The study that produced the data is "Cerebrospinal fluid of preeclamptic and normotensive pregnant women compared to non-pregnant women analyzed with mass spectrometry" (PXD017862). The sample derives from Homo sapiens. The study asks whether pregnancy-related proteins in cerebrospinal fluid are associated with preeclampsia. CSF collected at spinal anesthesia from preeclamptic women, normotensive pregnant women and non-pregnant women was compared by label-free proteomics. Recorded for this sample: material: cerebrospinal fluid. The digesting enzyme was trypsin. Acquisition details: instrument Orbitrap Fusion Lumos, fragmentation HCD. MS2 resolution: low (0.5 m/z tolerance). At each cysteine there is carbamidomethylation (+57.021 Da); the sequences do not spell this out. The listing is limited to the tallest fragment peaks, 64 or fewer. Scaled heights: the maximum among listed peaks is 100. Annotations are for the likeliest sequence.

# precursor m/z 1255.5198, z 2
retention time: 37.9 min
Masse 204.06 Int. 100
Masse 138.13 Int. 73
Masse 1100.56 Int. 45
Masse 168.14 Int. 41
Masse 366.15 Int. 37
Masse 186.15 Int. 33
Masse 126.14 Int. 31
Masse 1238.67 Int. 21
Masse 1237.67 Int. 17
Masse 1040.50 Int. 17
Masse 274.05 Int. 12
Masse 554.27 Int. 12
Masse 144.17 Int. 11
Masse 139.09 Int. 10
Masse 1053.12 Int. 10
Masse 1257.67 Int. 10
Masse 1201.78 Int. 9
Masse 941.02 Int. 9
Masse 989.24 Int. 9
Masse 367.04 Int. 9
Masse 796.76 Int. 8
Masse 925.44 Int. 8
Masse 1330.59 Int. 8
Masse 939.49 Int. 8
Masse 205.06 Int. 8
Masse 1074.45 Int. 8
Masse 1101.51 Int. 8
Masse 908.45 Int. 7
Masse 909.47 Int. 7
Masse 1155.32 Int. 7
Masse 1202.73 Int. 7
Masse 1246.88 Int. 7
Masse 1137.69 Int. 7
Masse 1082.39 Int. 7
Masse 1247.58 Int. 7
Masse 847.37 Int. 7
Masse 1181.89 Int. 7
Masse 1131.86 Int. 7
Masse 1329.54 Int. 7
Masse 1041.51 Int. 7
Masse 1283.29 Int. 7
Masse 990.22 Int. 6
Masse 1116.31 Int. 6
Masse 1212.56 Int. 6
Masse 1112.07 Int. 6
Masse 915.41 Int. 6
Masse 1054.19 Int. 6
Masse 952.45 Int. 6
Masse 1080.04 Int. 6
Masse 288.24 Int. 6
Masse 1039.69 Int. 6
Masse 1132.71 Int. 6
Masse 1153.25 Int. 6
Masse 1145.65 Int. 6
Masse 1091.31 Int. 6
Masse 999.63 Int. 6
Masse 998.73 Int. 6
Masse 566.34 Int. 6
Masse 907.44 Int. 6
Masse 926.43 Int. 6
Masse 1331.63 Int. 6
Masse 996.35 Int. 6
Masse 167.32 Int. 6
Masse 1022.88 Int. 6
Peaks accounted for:
288.24 → y2 +LR
554.27 → y4 +EH
925.44 → y7 +EEL
1040.50 → y8 +D
1329.54 → y10 +CE
989.24 → y16(2+)
1082.39 → y18(2+) +GE
907.44 → y7-18
908.45 → y7-17
926.43 → y7 iso1
1041.51 → y8 iso1
Likeliest peptide: SCVGETTESTQ(deam)CEDEELEHLR (confidence 0.55); else something else (confidence 0.45)
Neutral mass: 2509.025 Da